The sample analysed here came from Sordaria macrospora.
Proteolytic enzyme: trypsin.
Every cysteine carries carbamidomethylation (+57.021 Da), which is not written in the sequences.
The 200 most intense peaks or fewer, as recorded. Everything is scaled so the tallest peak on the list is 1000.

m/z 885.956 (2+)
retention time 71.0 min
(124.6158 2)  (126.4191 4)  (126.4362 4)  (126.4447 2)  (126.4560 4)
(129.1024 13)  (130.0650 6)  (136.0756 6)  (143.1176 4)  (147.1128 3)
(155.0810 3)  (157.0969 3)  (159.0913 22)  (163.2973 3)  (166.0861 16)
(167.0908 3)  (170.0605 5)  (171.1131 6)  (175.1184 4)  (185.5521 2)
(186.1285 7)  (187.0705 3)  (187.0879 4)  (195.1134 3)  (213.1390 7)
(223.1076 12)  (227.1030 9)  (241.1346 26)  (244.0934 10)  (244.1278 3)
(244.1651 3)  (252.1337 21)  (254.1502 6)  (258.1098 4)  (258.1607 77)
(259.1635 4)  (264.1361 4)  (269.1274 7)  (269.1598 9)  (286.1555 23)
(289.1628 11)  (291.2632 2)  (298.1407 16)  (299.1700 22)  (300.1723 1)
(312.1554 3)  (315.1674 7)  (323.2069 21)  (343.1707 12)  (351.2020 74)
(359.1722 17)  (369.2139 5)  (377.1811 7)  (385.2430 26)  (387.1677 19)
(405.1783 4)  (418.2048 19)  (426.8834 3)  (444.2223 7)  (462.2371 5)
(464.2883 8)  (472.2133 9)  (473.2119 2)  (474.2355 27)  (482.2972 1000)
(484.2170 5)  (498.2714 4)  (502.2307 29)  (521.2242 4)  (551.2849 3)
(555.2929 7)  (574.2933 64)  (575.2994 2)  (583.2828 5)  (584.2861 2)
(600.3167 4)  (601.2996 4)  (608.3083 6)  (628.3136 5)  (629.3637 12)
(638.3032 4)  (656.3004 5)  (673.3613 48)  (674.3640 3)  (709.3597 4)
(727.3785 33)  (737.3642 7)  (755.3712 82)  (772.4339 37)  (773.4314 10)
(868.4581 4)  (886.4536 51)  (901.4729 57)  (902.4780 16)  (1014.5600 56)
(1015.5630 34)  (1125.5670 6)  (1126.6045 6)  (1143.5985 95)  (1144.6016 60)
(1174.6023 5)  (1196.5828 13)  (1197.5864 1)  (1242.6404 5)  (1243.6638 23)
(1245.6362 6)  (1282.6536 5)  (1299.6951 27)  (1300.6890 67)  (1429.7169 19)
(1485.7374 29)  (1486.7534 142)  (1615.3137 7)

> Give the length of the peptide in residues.
17 residues long.

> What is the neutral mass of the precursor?
With 1.00728 as the proton mass, (m/z − 1.00728) × 2 = 1769.897 Da.

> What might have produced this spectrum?
WVGEGVELEVVGVEGGR
Chance of being right: 0.99

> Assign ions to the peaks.
1143.5985 -> y11; 258.1607 -> a2; 574.2933 -> y6; 1144.6016 -> y11 isotope; 901.4729 -> y9; 1014.5600 -> y10; 673.3613 -> y7; 772.4339 -> y8; 1015.5630 -> y10 isotope; 1485.7374 -> y15; 1299.6951 -> y13; 286.1555 -> b2; 159.0913 -> imm W; 418.2048 -> y4; 902.4780 -> y9 isotope; 343.1707 -> b3; 289.1628 -> y3; 773.4314 -> y8 isotope; 244.0934 -> internal GEG; 472.2133 -> b4; 444.2223 -> a4; 1282.6536 -> y13-17; 628.3136 -> b6; 175.1184 -> y1; 259.1635 -> a2 isotope; 600.3167 -> a6; 674.3640 -> y7 isotope; 473.2119 -> b4 isotope; 575.2994 -> y6 isotope

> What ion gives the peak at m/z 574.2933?
The identity of the m/z 574.2933 peak is y6: the last 6 residues (GVEGGR), charge 1+.

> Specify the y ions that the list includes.
y1, y3, y4, y6, y7, y8, y9, y10, y11, y13 and y15.